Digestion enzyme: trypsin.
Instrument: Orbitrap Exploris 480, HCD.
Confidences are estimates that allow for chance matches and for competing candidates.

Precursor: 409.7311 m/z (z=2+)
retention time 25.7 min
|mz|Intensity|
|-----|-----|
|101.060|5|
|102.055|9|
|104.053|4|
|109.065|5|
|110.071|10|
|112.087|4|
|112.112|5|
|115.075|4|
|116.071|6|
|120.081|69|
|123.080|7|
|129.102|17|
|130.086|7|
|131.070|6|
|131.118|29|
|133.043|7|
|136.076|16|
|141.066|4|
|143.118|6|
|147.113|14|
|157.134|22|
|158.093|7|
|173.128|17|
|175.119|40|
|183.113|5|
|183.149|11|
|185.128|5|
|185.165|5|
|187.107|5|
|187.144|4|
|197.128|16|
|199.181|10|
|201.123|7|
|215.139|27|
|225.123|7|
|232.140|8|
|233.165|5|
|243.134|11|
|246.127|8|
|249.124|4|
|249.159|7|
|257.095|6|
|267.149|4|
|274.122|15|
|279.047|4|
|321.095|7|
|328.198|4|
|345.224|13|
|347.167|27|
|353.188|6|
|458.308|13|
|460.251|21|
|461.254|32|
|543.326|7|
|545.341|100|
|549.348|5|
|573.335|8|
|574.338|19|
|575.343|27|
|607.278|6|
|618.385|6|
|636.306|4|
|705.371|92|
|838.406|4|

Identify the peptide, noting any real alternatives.
IC[Carbamidomethyl]SLGLR
Confidence: 0.98

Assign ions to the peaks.
* 112.087 = Imm-R-NH3
* 133.043 = Imm-C(cam)
* 158.093 = y1-NH3
* 175.119 = y1
* 246.127 = a2
* 274.122 = b2
* 328.198 = y3-NH3
* 345.224 = y3
* 353.188 = y6^2
* 458.308 = y4
* 545.341 = y5
* 705.371 = y6

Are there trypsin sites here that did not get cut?
The peptide contains none.

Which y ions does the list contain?
y1, y3, y4, y5 and y6.

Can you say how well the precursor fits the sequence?
A theoretical m/z of 409.7313 puts the error at -0.4 ppm.

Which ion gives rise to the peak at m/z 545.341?
The annotation at m/z 545.341 is y5, which stands for the last 5 residues (SLGLR), charge 1+.